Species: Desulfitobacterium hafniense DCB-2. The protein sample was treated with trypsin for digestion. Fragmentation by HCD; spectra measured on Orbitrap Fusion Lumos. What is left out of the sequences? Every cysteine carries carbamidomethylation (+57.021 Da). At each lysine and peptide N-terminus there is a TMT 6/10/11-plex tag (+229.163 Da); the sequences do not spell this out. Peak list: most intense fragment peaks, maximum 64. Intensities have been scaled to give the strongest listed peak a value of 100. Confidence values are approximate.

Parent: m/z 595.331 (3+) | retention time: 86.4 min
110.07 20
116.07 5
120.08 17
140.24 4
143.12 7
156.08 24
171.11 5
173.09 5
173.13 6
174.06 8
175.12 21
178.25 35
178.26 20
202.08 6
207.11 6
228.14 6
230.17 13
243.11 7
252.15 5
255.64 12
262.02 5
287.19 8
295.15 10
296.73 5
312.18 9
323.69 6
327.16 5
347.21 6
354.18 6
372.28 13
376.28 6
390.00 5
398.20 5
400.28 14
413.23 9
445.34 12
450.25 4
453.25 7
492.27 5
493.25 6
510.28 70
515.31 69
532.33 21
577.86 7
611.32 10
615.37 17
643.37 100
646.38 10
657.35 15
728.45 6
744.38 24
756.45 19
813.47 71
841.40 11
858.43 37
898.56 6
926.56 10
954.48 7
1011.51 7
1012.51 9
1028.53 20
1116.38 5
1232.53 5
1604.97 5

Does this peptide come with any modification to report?
No reportable modification.

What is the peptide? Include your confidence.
{"GIDQLGLNSFPTHR": "near certain, 99%"}

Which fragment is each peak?
643.37 → b4
813.47 → b6
510.28 → y4
515.31 → b3
858.43 → y7
744.38 → y6
175.12 → y1
1028.53 → y9
110.07 → Imm-H
756.45 → b5
120.08 → Imm-F
615.37 → a4
657.35 → y5
400.28 → b2
230.17 → intact tag
372.28 → a2
255.64 → y4 2+
841.40 → y7-NH3
926.56 → b7
295.15 → y2-NH3
312.18 → y2
413.23 → y3
287.19 → b1
143.12 → int(LG-CO)
954.48 → y8-NH3
1011.51 → y9-NH3
493.25 → y4-NH3
228.14 → int(LN)
202.08 → int(NS)
898.56 → a7
728.45 → a5
492.27 → y4-H2O
171.11 → int(LG)

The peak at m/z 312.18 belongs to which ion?
The ion at m/z 312.18 is y2, corresponding to the last 2 residues (HR), charge 1+.

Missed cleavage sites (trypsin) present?
No, none.